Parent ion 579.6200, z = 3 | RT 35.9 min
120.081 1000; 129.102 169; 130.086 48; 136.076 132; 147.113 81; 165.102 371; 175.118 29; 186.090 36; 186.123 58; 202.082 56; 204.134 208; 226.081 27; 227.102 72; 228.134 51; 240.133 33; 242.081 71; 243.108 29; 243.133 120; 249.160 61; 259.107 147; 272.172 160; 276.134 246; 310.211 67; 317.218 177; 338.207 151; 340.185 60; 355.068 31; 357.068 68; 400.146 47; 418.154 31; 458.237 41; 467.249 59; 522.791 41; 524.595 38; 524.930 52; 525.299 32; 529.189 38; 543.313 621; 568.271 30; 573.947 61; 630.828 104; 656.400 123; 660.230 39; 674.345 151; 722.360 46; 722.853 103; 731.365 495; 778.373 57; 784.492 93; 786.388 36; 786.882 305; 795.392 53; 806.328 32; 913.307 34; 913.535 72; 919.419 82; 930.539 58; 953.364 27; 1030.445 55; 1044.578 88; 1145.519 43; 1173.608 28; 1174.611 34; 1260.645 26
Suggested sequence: FQNSSEMEKIPEIGK
Confidence: 99%
Modified residues: none | Calculated mass: 1735.8451 Da | Precursor error: -4.0 ppm | Bonds covered: 13 of 14 | Source protein: C-type lectin domain family 12 member A (CLEC12A, Q5QGZ9) | Observed mass: 1735.838 Da | Order not fixed by the main ion series: P11-E12
Explained peaks: immonium F = 120.081; y1-H2O = 129.102; y1-NH3 = 130.086; y1 = 147.113; y2-H2O = 186.123; int NS = 202.082; y2 = 204.134; int PE = 227.102; int QN = 243.108; int EI = 243.133; b2-NH3 = 259.107; b2 = 276.134; y3 = 317.218; int IPE = 340.185; int NSSE = 418.154; y9++ = 522.791; y5-H2O = 525.299; y5 = 543.313; precursor-NH3+++ = 573.947; y11++ = 630.828; y6 = 656.400; y12++ = 674.345; y13-H2O++ = 722.360; y13-NH3++ = 722.853; y13++ = 731.365; y7 = 784.492; y14-H2O++ = 786.388; y14++ = 795.392; y8 = 913.535; b8 = 953.364; y9 = 1044.578; y10 = 1173.608; y10 13C = 1174.611; y11 = 1260.645

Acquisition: Sample source (organism): Homo sapiens. Tandem mass spectra were obtained by HCD.